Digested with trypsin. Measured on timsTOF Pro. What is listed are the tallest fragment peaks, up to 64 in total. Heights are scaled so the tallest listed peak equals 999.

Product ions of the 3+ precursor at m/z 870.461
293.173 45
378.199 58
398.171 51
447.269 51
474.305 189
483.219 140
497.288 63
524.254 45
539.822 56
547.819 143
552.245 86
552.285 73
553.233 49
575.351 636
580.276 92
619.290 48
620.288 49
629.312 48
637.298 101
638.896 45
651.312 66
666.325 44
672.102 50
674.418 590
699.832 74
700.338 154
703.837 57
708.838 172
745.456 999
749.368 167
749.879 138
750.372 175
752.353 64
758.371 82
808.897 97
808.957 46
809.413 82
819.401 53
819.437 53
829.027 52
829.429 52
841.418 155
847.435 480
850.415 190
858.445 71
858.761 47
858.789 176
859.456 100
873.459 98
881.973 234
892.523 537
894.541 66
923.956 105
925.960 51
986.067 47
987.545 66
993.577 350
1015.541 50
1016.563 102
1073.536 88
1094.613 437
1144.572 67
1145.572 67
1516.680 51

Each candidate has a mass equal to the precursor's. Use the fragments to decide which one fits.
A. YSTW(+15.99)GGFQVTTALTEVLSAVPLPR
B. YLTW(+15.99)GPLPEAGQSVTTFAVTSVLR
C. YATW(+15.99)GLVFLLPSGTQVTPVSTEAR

Pick B, YLTW(+15.99)GPLPEAGQSVTTFAVTSVLR. The b and y ions that match come to 0 for A, 17 for B and 0 for C.

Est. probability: 90%
Labelled peaks: 474.305: y4 | 575.351: y5 | 674.418: y6 | 745.456: y7 | 892.523: y8 | 993.577: y9 | 497.288: y9^2 | 1094.613: y10 | 547.819: y10^2 | 881.973: y17^2 | 1015.541: y20^2 | 378.199: b3 | 580.276: b4 | 637.298: b5 | 847.435: b7 | 1073.536: b9 | 1144.572: b10 | 873.459: y17-NH3^2 | 619.290: b5-H2O | 829.429: b7-H2O | 552.285: a4 | 819.437: a7 | 483.219: int. PEAGQ | 1145.572: b10 13C